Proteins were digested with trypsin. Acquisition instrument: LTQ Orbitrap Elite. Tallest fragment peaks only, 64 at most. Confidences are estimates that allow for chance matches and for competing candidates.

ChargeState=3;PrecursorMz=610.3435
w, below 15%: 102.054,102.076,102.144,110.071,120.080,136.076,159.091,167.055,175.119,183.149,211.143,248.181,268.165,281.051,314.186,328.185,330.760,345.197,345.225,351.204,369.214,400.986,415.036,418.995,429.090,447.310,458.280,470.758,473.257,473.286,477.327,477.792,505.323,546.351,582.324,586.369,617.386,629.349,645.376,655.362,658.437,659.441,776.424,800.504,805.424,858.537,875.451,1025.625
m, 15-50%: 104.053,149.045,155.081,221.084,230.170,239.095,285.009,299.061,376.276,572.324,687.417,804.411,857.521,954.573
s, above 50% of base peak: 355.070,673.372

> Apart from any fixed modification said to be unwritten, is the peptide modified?
Yes, it has a TMT 6/10/11-plex tag on the N-terminus.

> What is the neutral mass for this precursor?
That works out to 1828.009 Da: (m/z − 1.00728) × 3.

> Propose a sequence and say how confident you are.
{"[TMT6plex]-DLNTMAPGLTIQAVR": "99%"}

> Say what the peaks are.
104.05 immonium M, 155.08 internal-PG, 175.12 y1, 230.17 cleaved tag, 268.17 internal-PGL, 345.20 b1, 345.23 y3, 369.21 internal-PGLT, 458.28 b2, 473.29 y4, 477.79 y9^2+, 572.32 b3, 586.37 y5, 629.35 y12^2+, 645.38 a4, 655.36 b4-H2O, 673.37 b4, 687.42 y6, 800.50 y7, 804.41 b5, 857.52 y8, 875.45 b6, 954.57 y9, 1025.63 y10

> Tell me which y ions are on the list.
y1, y3, y4, y5, y6, y7, y8, y9, y10 and y12.

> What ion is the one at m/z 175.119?
The peak at m/z 175.119 belongs to y1, i.e. the last residue (R), charge 1+.

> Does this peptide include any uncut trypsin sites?
Zero missed sites.

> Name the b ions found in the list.
b1, b2, b3, b4, b5 and b6.